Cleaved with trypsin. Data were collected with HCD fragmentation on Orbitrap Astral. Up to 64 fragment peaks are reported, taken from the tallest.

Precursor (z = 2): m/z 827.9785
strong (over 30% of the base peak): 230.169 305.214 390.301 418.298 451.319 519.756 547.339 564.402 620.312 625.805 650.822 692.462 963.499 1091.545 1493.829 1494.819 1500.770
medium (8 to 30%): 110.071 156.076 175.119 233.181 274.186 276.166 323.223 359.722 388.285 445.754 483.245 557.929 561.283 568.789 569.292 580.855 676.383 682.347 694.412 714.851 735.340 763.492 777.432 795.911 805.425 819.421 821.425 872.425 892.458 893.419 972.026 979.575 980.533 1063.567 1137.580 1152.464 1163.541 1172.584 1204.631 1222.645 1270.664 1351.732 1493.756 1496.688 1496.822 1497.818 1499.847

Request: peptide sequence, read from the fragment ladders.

The precursor is at m/z 827.9785, its charge is 2+, and its neutral mass is 1653.942 Da.

The y series is read from the C-terminus and starts from water plus a proton (19.018):
y1 451.319: +432.301 = K(+304.21)
y2 564.402: +113.083 = L/I
y3 692.462: +128.060 = Q
y4 763.492: +71.030 = A
y6 979.575: +216.083 = perhaps D + T, or E + S (order unknown)
Going from the last y ion to the whole peptide (MH+): 675.37 = an unassigned stretch

Here is the b series, read from the N-terminus and starting from a proton (1.007):
b1 418.298: +417.291 = L/I with the terminal +304.21
b2 547.339: +129.041 = E
b3 676.383: +129.044 = E
b4 805.425: +129.042 = E
b5 892.458: +87.033 = S
b6 963.499: +71.041 = A
b7 1091.545: +128.046 = Q
b8 1204.631: +113.086 = L/I
What remains between the final b ion and the whole peptide (MH+, less water)? 432.31 = K(+304.21)

The spectrum is assigned to (tmtpro)-LEEESAQLK(tmtpro), calculated mass 1653.943 Da. Telling L from I takes more than these masses.

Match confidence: 99%
Explained peaks: 451.319 [y1]; 564.402 [y2]; 692.462 [y3]; 763.492 [y4]; 979.575 [y6]; 418.298 [b1]; 547.339 [b2]; 676.383 [b3]; 805.425 [b4]; 892.458 [b5]; 963.499 [b6]; 1091.545 [b7]; 1204.631 [b8]; 390.301 [a1]; 777.432 [a4]; 305.214 [tag ion]